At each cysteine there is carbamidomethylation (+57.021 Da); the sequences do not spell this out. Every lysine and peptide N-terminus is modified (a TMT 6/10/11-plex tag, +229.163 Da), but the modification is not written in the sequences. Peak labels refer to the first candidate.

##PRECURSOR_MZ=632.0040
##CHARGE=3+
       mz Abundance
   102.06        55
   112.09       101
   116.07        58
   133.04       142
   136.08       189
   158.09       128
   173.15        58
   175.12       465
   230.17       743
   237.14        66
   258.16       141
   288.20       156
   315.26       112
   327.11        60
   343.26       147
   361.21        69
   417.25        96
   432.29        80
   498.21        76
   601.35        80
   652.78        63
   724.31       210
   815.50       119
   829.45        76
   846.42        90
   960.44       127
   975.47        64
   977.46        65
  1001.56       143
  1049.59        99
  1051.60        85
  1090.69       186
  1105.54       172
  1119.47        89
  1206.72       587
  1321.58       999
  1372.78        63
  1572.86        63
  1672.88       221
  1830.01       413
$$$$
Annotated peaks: imm(E) at 102.06, imm(R-NH3) at 112.09, y1-NH3 at 158.09, y1 at 175.12, cleaved tag at 230.17, y2-CH4SO at 258.16, a1 at 315.26, b1 at 343.26, b3 at 601.35, y5-CH4SO at 815.50, b5 at 829.45, y7-CH4SO at 1001.56, b8 at 1372.78, b10 at 1572.86
ID: LEELDADKAEM[Oxidation]R (99%)
Calculated mass: 1892.9919 Da; Organism: Homo sapiens; Neutral mass: 1892.990 Da; Order not shown by the fragments: L4-D5, A6-K8, A9-E10

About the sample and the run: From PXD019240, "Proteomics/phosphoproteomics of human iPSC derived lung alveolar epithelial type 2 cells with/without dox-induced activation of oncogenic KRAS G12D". The sample was sourced from Homo sapiens. Experimental condition: strain: iPSC line with NKX2-1 GFP and SFTPC tdTomato reporters; material: iPSC-derived alveolar epithelial type 2 cells; genotype: doxycycline-inducible KRAS G12D in AAVS1; extract: whole proteome; tmt mix: doxycycline vs vehicle. Digest: trypsin. Instrument for these spectra: Q Exactive HF-X. Note that fragments of known charge are reported as if singly charged.